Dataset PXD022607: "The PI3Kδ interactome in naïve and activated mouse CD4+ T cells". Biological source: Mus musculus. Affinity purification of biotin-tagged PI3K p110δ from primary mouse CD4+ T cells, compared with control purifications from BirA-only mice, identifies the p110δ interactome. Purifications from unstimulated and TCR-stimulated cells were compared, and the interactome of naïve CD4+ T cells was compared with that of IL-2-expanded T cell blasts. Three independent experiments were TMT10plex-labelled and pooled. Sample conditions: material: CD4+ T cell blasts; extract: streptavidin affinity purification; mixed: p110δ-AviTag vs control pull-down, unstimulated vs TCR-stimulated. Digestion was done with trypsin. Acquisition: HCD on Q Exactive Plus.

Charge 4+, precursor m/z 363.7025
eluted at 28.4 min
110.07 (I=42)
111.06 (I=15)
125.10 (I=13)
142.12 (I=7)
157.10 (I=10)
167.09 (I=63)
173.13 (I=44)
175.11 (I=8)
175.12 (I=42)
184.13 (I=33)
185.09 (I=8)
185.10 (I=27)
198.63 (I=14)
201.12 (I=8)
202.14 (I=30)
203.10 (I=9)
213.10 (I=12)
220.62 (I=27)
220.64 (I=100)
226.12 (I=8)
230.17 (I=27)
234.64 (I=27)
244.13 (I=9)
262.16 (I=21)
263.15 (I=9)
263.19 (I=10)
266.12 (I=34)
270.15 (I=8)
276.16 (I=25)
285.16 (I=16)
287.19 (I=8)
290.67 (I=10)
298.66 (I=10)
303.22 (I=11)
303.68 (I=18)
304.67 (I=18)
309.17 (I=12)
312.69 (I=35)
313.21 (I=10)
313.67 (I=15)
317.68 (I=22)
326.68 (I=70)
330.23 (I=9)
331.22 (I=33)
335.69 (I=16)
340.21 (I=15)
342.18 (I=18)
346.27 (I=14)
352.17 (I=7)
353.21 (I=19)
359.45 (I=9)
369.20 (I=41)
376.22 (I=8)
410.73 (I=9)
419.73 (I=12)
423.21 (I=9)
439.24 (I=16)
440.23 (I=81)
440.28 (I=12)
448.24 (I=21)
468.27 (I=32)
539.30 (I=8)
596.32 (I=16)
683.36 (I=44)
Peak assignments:
y1 +R 175.12
y2 +H(cam) 369.20
y2^2 185.10
y3 +A 440.23
y3^2 220.62
y4 +V 539.30
y4^2 270.15
y5 +G 596.32
y5^2 298.66
y6 +S 683.36
y6^2 342.18
b1 +(tmt)-T 331.22
b2 +H 468.27
b2^2 234.64
b3^2 +T 285.16
b4^2 +T 335.69
y2-NH3 352.17
y3-NH3 423.21
b3-H2O^2 276.16
b4-H2O^2 326.68
b5-H2O^2 376.22
b6-H2O^2 419.73
b7-H2O^2 448.24
a1 303.22
a2 440.28
GV internal 157.10
TV-CO internal 173.13
TT-CO internal 175.11
TT-H2O internal 185.09
TV internal 201.12
TT internal 203.10
VSG-H2O internal 226.12
VSG internal 244.13
AH(cam) internal 266.12
imm. H 110.07
cleaved tag 230.17
Possible peptides:
#1 (tmt)-THTTVSGVAH(cam)R, probability 90%
Formula: C58[13C]4H103N20[15N]O19
Share of listed intensity explained: 59%
Bond coverage: 10 of 10
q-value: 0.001
Species: Mus musculus
Measured neutral mass: 1450.781 Da